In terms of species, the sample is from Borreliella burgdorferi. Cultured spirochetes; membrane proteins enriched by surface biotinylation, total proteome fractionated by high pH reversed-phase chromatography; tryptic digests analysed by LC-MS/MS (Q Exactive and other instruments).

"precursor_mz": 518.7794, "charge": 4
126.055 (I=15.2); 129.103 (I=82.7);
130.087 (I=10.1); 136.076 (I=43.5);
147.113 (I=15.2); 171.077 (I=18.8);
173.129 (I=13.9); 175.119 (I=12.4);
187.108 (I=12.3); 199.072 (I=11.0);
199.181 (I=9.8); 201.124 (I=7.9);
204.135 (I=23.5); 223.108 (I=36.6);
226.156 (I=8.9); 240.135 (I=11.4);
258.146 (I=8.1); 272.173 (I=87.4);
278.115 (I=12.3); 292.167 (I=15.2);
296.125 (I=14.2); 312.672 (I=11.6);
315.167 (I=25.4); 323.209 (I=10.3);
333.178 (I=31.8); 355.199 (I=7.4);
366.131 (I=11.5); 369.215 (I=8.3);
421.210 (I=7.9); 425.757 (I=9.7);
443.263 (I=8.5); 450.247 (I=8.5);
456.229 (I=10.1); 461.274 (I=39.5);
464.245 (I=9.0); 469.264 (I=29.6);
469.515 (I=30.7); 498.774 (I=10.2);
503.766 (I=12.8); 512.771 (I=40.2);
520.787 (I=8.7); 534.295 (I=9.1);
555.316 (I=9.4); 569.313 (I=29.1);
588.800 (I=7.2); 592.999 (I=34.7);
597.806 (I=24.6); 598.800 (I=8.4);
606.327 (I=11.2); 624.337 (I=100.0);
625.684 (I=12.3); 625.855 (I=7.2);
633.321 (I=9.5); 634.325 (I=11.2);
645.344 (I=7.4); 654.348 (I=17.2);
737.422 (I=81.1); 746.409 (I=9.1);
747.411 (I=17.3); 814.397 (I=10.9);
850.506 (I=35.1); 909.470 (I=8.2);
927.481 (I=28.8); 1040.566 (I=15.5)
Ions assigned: -
Candidates, best first: unknown